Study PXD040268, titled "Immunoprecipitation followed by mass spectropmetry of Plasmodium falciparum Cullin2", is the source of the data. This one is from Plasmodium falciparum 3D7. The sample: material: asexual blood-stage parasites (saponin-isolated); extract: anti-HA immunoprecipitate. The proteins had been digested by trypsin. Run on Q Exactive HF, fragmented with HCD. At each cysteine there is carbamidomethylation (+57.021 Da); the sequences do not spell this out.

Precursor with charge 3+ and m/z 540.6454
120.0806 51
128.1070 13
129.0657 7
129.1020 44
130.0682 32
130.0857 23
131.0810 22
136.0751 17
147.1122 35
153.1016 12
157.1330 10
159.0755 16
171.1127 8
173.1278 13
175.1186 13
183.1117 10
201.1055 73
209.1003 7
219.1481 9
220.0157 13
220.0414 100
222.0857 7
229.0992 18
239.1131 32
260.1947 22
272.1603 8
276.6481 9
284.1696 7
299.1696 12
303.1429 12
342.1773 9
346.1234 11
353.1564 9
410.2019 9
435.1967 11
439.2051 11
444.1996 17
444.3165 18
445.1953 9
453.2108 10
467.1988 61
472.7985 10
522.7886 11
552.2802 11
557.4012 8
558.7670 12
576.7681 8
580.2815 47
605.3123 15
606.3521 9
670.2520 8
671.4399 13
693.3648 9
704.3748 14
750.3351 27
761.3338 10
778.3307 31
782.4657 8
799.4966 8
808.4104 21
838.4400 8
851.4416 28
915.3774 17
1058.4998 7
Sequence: THNNLLQQNIALLK
Confidence: near certain, 99%
Monoisotopic mass: 1618.9155 Da | Precursor mass error: -0.7 ppm | Share of listed intensity explained: 31% | Backbone bonds with an ion: 11 of 13 | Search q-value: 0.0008 | Organism: Plasmodium falciparum
Matched peaks:
y1	147.1122
y2	260.1947
y4	444.3165
y5	557.4012
y6	671.4399
y7	799.4966
b2	239.1131
b3	353.1564
b4	467.1988
b5	580.2815
b6	693.3648
y1-H2O	129.1020
y1-NH3	130.0857
y7-NH3	782.4657
a4	439.2051
int NIA	299.1696
int NNL	342.1773